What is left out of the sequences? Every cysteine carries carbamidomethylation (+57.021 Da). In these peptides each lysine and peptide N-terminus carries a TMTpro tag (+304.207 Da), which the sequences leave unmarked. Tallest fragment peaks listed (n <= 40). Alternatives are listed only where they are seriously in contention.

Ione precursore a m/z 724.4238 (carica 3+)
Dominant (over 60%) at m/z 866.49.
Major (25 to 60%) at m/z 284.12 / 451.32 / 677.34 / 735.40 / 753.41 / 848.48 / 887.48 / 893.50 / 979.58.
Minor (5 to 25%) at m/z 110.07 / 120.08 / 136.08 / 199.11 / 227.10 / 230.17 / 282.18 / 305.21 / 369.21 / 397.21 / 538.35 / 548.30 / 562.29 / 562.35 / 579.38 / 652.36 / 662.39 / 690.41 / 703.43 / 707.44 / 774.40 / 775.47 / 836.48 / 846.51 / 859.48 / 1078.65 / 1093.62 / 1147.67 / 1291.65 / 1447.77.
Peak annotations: immonium F (120.08) | intact tag (305.21) | y1 (451.32) | y2-NH3 (562.35) | y2 (579.38) | b3 (652.36) | y3-NH3 (690.41) | y3 (707.44) | b4-H2O (735.40) | b4 (753.41) | y4 (836.48) | b5-H2O (848.48) | b5 (866.49) | y5 (893.50) | b6 (979.58) | b7 (1078.65) | y7 (1093.62) | b8-H2O (1147.67)
Candidate: AFETLIVSLGEQQK [confident]
Elemental formula: C86[13C]14H165N19[15N]4O29
Calculated monoisotopic mass: 2170.2495 Da
Precursor error: +0.0 ppm
Explained intensity: 60%
Bonds covered: 10 of 13
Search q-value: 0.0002
Order not fixed by the main ion series: A1-E3, S8-L9

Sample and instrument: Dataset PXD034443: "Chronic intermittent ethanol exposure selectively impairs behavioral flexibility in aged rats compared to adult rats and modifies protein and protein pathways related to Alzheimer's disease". Taxonomy: Rattus norvegicus. Protease: trypsin. MS/MS acquired on Q Exactive HF.